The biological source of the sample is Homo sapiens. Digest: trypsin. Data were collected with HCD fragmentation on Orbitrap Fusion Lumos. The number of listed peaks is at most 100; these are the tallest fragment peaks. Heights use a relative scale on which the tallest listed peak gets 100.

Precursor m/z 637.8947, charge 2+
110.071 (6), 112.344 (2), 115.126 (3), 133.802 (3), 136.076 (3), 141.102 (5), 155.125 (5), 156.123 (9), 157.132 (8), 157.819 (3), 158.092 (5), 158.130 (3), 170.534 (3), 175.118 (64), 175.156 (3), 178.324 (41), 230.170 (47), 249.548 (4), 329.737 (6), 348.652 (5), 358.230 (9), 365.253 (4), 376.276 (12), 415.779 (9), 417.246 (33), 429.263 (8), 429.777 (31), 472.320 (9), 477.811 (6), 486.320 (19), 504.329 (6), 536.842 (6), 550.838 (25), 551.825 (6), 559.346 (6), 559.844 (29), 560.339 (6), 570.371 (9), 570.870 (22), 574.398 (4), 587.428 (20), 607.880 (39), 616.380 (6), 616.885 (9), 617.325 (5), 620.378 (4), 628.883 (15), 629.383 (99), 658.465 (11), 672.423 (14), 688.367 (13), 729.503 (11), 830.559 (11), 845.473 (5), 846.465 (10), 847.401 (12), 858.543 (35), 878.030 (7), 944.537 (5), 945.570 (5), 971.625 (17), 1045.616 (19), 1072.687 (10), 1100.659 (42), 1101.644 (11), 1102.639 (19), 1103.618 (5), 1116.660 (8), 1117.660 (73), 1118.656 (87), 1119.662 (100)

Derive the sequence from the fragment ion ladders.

For precursor m/z 637.8947 and charge 2+: neutral mass 1273.775 Da.

The y-ion series, read from the C-terminus, with a start of 19.018 (water plus a proton):
y1 175.118: +156.100 = R
y3 417.246: +242.128 = a gap consistent with E + L/I
y5 617.325: +200.079 = a gap consistent with A + E
y6 688.367: +71.042 = A
Final y -> MH+: 586.42 = K(+229.16) with the terminal +229.16

b series | from N-terminus | start H+ (1.007):
b1 587.428: +586.421 = K(+229.16) with the terminal +229.16
b2 658.465: +71.037 = A
b3 729.503: +71.038 = A
b4 858.543: +129.040 = E
b5 971.625: +113.082 = L/I
b6 1100.659: +129.034 = E
MH+ - H2O - last b ion: 156.11 = R

The match is the peptide (tmt)-K(tmt)AAELER. Its calculated mass is 1273.776 Da. Caveat: nothing in these steps tells L from I.

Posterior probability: 0.99
Fragment matches: 158.09 [y1-NH3]; 175.12 [y1]; 230.17 [tag ion]; 417.25 [y3]; 429.78 [b4++]; 477.81 [b5-NH3++]; 486.32 [b5++]; 550.84 [b6++]; 587.43 [b1]; 617.33 [y5]; 628.88 [precursor-H2O++]; 629.38 [precursor-NH3++]; 658.47 [b2]; 688.37 [y6]; 729.50 [b3]; 858.54 [b4]; 971.63 [b5]; 1100.66 [b6]